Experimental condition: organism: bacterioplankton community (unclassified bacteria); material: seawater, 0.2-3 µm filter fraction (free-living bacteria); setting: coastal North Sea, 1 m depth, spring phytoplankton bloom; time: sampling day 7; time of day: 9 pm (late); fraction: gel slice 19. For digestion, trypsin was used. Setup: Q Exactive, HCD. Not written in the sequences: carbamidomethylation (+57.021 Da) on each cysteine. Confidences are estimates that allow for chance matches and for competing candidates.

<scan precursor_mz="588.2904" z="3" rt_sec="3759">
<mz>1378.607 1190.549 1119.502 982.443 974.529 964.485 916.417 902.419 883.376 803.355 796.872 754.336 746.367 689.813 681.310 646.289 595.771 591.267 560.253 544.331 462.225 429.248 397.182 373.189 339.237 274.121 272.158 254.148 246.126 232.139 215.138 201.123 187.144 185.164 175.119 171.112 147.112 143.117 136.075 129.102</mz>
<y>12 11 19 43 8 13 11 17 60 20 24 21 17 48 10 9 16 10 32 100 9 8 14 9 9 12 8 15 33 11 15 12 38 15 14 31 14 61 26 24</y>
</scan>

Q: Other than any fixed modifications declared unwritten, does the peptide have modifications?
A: No modifications to list.

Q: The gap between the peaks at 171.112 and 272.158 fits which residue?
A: The gap is 101.046, which matches threonine (T), residue mass 101.048.

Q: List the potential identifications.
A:
* GITISTAHVEYETDAR	0.99

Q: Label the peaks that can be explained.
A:
143.117 → a2
883.376 → y7
689.813 → y12(2+)
982.443 → y8
187.144 → int IT-CO
560.253 → y9(2+)
171.112 → b2
136.075 → imm Y
796.872 → y14(2+)
754.336 → y6
1119.502 → y9
746.367 → y13(2+)
595.771 → y10(2+)
254.148 → b3-H2O
215.138 → int IT
175.119 → y1
397.182 → int STAH
201.123 → int IS
1378.607 → y12
1190.549 → y10
591.267 → y5
681.310 → y12-NH3(2+)
462.225 → y4
646.289 → y11(2+)
272.158 → b3

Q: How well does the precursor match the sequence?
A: Against the calculated m/z of 588.2917, the error is -2.3 ppm.

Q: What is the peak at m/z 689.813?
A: The signal at m/z 689.813 is annotated y12(2+): the last 12 residues (STAHVEYETDAR), charge 2+.

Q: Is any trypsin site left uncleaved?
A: Count: 0.

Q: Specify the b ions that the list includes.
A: b2 and b3.